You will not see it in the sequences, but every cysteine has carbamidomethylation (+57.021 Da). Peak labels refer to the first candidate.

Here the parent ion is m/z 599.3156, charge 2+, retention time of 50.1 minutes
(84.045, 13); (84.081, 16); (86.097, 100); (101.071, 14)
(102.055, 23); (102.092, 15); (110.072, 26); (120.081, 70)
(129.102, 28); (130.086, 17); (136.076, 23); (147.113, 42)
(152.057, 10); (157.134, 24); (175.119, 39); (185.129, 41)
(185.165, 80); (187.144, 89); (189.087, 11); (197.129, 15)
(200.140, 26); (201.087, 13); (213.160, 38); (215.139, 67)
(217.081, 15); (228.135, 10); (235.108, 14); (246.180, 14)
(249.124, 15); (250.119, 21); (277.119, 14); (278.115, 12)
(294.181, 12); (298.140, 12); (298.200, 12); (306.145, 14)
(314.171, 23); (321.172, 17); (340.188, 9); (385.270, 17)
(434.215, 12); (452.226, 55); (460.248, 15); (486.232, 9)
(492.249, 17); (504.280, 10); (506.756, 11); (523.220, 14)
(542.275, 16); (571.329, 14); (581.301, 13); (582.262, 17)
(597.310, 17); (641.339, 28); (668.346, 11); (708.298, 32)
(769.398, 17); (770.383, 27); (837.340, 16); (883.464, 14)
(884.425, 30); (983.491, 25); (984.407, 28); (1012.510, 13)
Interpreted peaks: 86.097 [immonium L/I], 110.072 [immonium H], 175.119 [y1], 187.144 [a2], 197.129 [b2-H2O], 215.139 [b2], 460.248 [y4], 492.249 [y9^2], 597.310 [y5], 668.346 [y6], 769.398 [y7], 884.425 [y8], 983.491 [y9]
Candidate: TLVDTAHGIDR, probability 99%
Modified residues: none
Precursor error: +1.4 ppm
Cleavages seen: 7 of 10
Protein: Beta-glucuronidase (CELE_Y105E8B.9, Q95Q32)
Residues: 452-462
Taxon: Caenorhabditis elegans
Order not shown by the fragments: T1-L2, G8-D10

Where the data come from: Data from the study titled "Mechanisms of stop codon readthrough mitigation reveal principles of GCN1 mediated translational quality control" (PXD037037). Species listed for the study: Caenorhabditis elegans and Homo sapiens. The proteins underwent trypsin digestion. MS2 spectra: HCD, acquired on Q Exactive HF.